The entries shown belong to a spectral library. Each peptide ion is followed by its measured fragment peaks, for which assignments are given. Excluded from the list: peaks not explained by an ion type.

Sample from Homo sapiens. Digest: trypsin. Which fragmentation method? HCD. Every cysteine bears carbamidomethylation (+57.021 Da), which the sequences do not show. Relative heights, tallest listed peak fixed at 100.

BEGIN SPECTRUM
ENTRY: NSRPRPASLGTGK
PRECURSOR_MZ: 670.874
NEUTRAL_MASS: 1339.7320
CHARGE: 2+
112.09,6 [imm. R-NH3];
129.10,35 [y1-H2O];
130.09,6 [y1-NH3];
147.11,17 [y1];
159.08,4 [internal AS];
186.12,13 [y2-H2O];
202.08,6 [b2];
204.13,31 [y2];
305.18,14 [y3];
358.18,46 [b3];
362.20,15 [y4];
475.29,5 [y5];
562.32,4 [y6];
569.31,19 [b11²⁺];
597.82,10 [b12²⁺];
598.32,12 [b12²⁺ isotope];
611.33,20 [b5];
661.87,27 [p-H2O²⁺];
662.36,100 [p-NH3²⁺];
730.41,26 [y8];
849.43,5 [b8-NH3];
962.52,14 [b9-NH3];
983.56,48 [y10];
1019.53,13 [b10-NH3];
1120.57,4 [b11-NH3]
END SPECTRUM
Confidence: very strong, 99%